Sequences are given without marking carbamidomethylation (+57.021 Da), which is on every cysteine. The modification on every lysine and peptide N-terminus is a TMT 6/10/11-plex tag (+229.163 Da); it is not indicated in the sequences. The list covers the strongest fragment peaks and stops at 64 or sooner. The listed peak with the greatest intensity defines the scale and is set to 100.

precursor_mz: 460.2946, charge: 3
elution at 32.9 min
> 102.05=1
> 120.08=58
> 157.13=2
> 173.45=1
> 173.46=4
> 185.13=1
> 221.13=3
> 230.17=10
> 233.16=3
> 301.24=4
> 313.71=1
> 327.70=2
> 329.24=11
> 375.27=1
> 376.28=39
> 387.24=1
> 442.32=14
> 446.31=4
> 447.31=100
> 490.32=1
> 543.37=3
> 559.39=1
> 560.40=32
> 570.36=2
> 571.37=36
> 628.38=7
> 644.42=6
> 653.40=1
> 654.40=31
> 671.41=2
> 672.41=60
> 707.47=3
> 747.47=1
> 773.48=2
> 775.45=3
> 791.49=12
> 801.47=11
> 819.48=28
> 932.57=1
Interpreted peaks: 102.05: immonium E, 120.08: immonium F, 157.13: internal LA-CO, 185.13: internal LA, 230.17: whole tag, 301.24: a1, 329.24: b1, 376.28: y1, 442.32: b2, 447.31: y2, 543.37: a3, 560.40: y3, 571.37: b3, 644.42: a4, 654.40: b4-H2O, 672.41: b4, 707.47: y4, 791.49: y5-NH3, 801.47: b5-H2O, 819.48: b5, 932.57: b6
Possible sequences:
1. VLETFLAK (99%)
Modifications: only the fixed ones; Error: -1.3 ppm; Intensity explained: 92%; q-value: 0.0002; Source protein: E3 ubiquitin/ISG15 ligase TRIM25 (TRIM25, Q14258); Residues: 440-447; Measured neutral mass: 1377.862 Da; Stretches of unproven order: none

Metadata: Material from Homo sapiens was analysed. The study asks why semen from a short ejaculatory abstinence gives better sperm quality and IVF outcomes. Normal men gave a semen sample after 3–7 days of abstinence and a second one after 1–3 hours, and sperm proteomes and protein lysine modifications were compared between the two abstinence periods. Sample conditions: material: sperm from semen; clinical group: normal. Proteins were subjected to digestion with trypsin. Measured on Orbitrap Fusion (HCD).